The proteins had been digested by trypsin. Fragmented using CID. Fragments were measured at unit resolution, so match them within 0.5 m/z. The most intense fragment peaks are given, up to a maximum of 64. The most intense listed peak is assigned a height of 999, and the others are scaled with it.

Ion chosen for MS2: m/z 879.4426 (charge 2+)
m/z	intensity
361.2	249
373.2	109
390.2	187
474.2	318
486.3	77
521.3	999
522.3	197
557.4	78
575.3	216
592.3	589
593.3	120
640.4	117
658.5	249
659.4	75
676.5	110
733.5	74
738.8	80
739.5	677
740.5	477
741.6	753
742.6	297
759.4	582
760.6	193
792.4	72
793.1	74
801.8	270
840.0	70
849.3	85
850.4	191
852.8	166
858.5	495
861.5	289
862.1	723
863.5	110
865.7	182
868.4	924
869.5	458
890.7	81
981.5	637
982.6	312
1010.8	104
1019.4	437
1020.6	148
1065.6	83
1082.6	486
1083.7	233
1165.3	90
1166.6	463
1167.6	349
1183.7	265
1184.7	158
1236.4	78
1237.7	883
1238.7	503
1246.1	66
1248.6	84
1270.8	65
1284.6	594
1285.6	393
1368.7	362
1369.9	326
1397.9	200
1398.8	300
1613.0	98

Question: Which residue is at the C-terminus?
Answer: Lysine, written K.

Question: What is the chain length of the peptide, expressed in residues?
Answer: The peptide has 15 residues.

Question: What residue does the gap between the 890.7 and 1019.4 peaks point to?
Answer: A difference of 128.7 is observed; it matches glutamate (E), residue mass 129.0.

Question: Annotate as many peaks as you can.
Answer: y3 390.2, y4 521.3, y5 592.3, y6 739.5, y7 868.4, y8 981.5, y9 1082.6, y10 1183.7, y11 1284.6, y12 1397.9, b3 361.2, b4 474.2, b5 575.3, b6 676.5, b8 890.7, b9 1019.4, b10 1166.6, b11 1237.7, b12 1368.7, y3-NH3 373.2, y7-H2O 850.4, y14-H2O²⁺ 792.4, b5-H2O 557.4, b6-H2O 658.5, b7-H2O 759.4, y4 iso1 522.3, y5 iso1 593.3, b7-H2O iso1 760.6, y7 iso1 869.5, y8 iso1 982.6, y9 iso1 1083.7, b10 iso1 1167.6, y10 iso1 1184.7, b11 iso1 1238.7, y11 iso1 1285.6, b12 iso1 1369.9

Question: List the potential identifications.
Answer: [Carbamyl]-LGFITTTLEFAMQDK 0.90

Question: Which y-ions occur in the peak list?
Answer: y3, y4, y5, y6, y7, y8, y9, y10, y11 and y12.